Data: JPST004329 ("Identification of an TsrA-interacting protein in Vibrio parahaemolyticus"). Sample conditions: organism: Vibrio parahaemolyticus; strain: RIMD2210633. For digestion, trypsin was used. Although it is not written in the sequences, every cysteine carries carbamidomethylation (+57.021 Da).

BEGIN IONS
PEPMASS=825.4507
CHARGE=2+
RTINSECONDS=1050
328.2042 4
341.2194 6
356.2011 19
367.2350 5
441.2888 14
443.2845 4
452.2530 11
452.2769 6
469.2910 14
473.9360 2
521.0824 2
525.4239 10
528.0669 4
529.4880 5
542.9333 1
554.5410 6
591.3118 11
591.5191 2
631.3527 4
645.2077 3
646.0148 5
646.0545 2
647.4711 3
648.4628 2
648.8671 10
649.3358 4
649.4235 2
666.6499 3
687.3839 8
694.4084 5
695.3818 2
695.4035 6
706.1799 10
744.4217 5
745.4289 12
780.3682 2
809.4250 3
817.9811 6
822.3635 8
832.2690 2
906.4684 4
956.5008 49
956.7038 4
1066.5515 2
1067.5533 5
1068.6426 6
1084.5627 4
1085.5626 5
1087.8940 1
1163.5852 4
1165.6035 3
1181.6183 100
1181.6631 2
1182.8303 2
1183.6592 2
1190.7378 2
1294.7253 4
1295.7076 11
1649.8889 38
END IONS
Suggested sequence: GQGLLPQPDLDVEIR
Confidence: 90%
Runners-up: none
Calculated monoisotopic mass: 1648.8784 Da
Backbone bonds with an ion: 5 of 14
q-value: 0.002
Residues whose order the peaks leave open: G1-L5, P8-D9, D11-R15
Fragment assignments:
452.2530,b5-NH3
591.3118,y10²⁺
631.3527,y5
695.3818,y12-H2O²⁺
744.4217,y6
906.4684,b9
956.5008,y8
1066.5515,y9-H2O
1067.5533,y9-NH3
1084.5627,y9
1085.5626,y9 isotope
1163.5852,y10-H2O
1181.6183,y10
1649.8889,parent